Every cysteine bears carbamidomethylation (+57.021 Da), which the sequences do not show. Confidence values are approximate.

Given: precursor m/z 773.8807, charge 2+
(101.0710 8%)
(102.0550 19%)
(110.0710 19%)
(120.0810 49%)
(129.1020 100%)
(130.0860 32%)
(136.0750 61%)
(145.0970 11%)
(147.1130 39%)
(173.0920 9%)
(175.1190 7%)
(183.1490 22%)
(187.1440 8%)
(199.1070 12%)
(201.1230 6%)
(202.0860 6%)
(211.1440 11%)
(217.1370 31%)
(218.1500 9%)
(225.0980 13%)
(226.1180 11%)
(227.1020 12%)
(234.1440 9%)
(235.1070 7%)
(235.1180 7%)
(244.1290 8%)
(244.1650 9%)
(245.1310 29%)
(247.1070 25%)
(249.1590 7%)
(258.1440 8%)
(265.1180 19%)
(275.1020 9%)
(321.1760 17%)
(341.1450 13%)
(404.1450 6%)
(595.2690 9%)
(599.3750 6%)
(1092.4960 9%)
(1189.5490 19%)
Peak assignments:
immonium Q: 101.0710
immonium E: 102.0550
y_1-H2O: 129.1020
y_1-NH3: 130.0860
y_1: 147.1130
y_2-NH3: 201.1230
a_2: 217.1370
y_2: 218.1500
b_2: 245.1310
y_10: 1092.4960
y_11: 1189.5490
Top candidate: MLLPSDWSQEAAAK
Estimated confidence: 90%
Elemental formula: C68H107N17O22S
Calculated monoisotopic mass: 1545.7497 Da
Mass error: -1.9 ppm
Bonds covered: 5 of 13
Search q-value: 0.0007
Measured neutral mass: 1545.747 Da

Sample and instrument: Enzymatic digestion was performed using trypsin. Instrument of acquisition: Q Exactive HF-X.